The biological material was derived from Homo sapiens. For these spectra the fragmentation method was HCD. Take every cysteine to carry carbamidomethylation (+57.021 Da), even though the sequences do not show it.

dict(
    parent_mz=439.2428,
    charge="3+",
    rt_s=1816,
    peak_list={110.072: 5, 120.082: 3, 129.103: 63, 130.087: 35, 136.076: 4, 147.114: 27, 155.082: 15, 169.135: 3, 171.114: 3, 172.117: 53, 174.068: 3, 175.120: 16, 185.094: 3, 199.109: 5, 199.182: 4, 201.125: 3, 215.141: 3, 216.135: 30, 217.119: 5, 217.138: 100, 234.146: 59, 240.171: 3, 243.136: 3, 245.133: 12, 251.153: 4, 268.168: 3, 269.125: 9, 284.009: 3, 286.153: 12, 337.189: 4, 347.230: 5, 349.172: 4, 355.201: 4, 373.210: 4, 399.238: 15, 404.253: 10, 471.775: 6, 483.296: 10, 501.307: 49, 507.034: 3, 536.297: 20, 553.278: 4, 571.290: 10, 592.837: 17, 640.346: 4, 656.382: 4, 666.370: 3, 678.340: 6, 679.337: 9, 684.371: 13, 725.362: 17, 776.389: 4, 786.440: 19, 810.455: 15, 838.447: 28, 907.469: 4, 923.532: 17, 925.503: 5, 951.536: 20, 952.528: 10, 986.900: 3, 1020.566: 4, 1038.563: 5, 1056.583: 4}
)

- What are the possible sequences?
  MLERPSTPGLSK, confident, 99%

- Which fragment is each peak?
  129.103 = y1-H2O | 130.087 = y1-NH3 | 147.114 = y1 | 155.082 = internal PG | 171.114 = internal GL | 185.094 = internal PS | 199.109 = internal TP | 201.125 = internal LS | 215.141 = internal LE-CO | 216.135 = y2-H2O | 217.119 = y2-NH3 | 217.138 = a2 | 234.146 = y2 | 243.136 = internal LE | 245.133 = b2 | 251.153 = y5^2 | 268.168 = internal PGL | 286.153 = internal ER | 347.230 = y3 | 349.172 = b6-NH3^2 | 355.201 = internal PGLS | 399.238 = internal LER | 404.253 = y4 | 471.775 = y9^2 | 483.296 = y5-H2O | 501.307 = y5 | 536.297 = y10^2 | 592.837 = y11^2 | 786.440 = y8

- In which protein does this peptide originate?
  Transcription initiation factor TFIID subunit 2 (TAF2, Q6P1X5), residues 1064 to 1075.

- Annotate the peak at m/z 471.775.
  The ion y9^2 gives the peak at m/z 471.775; it corresponds to the last 9 residues (RPSTPGLSK), charge 2+.

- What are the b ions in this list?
  b2.

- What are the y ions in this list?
  y1, y2, y3, y4, y5, y8, y9, y10 and y11.